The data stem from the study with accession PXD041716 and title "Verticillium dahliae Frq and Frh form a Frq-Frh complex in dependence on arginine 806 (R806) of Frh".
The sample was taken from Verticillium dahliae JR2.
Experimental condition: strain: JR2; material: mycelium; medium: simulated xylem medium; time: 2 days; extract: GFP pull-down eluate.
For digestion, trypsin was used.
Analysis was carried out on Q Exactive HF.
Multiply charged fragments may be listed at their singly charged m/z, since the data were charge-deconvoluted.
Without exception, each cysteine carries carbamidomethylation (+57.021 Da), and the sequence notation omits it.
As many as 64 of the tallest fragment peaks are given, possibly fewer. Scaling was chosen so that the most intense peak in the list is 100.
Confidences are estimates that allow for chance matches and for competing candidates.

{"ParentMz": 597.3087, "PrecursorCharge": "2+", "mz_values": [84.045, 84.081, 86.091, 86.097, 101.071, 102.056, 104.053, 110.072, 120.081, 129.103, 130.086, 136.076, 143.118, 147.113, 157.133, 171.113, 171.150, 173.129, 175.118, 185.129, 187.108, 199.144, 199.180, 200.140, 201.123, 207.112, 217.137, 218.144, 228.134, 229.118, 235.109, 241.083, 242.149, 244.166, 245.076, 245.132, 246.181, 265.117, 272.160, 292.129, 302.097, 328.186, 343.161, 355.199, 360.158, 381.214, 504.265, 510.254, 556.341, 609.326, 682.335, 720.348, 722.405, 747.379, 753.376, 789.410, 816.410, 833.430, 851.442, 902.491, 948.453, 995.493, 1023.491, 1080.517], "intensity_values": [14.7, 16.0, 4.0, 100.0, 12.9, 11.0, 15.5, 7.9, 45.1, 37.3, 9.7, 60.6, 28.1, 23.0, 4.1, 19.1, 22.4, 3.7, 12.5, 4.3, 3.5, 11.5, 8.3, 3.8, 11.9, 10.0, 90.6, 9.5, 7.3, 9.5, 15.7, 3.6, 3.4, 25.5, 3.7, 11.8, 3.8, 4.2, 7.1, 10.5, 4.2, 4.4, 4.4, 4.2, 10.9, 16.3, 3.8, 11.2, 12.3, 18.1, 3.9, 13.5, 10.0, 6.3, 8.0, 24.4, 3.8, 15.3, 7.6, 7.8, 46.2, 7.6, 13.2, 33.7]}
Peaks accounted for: {"y1": 147.113, "y3": 381.214, "y4": 510.254, "y5": 609.326, "y6": 722.405, "y7": 851.442, "y9": 1023.491, "y10": 1080.517, "b2": 171.113, "b3": 228.134, "b4": 343.161, "y1-18": 129.103, "y1-17": 130.086, "y2-17": 201.123, "y7-18": 833.430, "y8-18": 948.453, "a2": 143.118, "a3": 200.140, "YA-28 internal": 207.112, "VE internal": 229.118, "YA internal": 235.109, "DE internal": 245.076, "GDE internal": 302.097, "immonium E-18": 84.045, "immonium K-17": 84.081, "immonium L/I": 86.097, "immonium E": 102.056, "immonium Y": 136.076}
Best hit: LGGDEIVEYAK (confidence 99%)
Modified residues: none
Molecular formula: C53H84N12O19
Backbone bonds with an ion: 9 of 10
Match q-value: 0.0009
Source protein: Dolichol-phosphate mannosyltransferase subunit 1 (BJF96_g7602, A0A2J8BW98)
Residues: 224-234
Organism: Verticillium dahliae
Observed mass: 1192.603 Da
Order not shown by the fragments: Y9-A10